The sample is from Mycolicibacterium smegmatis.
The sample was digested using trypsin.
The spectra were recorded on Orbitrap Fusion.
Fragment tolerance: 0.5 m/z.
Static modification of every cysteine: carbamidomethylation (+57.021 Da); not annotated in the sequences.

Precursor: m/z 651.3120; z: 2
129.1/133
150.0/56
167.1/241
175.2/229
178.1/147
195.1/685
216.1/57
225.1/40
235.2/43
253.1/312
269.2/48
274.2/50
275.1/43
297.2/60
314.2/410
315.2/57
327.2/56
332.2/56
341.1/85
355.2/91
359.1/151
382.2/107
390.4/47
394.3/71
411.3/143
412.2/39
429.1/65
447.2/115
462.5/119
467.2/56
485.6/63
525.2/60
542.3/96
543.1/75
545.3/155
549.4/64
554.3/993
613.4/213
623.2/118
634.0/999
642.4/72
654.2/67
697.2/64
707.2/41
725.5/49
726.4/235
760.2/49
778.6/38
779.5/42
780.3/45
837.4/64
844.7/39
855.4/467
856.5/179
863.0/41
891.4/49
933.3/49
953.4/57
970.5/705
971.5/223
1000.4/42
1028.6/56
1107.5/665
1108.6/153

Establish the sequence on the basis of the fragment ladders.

Precursor m/z 651.3120 at 2+ works out to 1300.609 Da neutral mass.

In the y series, reading runs from the C-terminus and begins at water plus a proton (19.018):
y1 175.2: +156.2 = R
y2 274.2: +99.0 = V
y3 411.3: +137.1 = H
y4 542.3: +131.0 = M
y5 613.4: +71.1 = A
y6 726.4: +113.0 = L/I
y7 855.4: +129.0 = E
y8 970.5: +115.1 = D
y9 1107.5: +137.0 = H
How far from the last y ion to MH+? 194.1 = a gap that could be G + H, or P + P

In the b series, reading runs from the N-terminus and begins at a proton (1.007):
b2 195.1: +194.1 = a gap that could be G + H, or P + P
b3 332.2: +137.1 = H
b4 447.2: +115.0 = D
b ion 891.4: +444.2 = an open gap
b ion 1028.6: +137.2 = H
Gap from the last b ion to MH+ - H2O: 255.0 = a gap that could be R + V

Sequence with mass gaps: [194.1]HDELAMHVR. Leu and Ile weigh the same, so both are written L.

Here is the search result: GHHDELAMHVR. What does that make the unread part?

194.1 Da is GH, whose residues add up to 194.080.
The whole peptide comes to 1300.609 Da, against 1300.609 measured.

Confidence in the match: 99%
Annotated peaks: y9^2 at 554.3, y8 at 970.5, b2 at 195.1, y9 at 1107.5, y7 at 855.4, b3-H2O at 314.2, a2 at 167.1, y6 at 726.4, y1 at 175.2, y8 13C at 971.5, y5 at 613.4, y7 13C at 856.5, y9-H2O^2 at 545.3, y9 13C at 1108.6, b2-NH3 at 178.1, y3 at 411.3, y10^2 at 623.2, b4 at 447.2, y4 at 542.3, prec-H2O^2 at 642.4, y3-NH3 at 394.3, b4-H2O at 429.1, y7-H2O at 837.4, y4-NH3 at 525.2, y8-NH3 at 953.4, b3 at 332.2, b9 at 1028.6, y2 at 274.2, b8 at 891.4, a9 at 1000.4, y3 13C at 412.2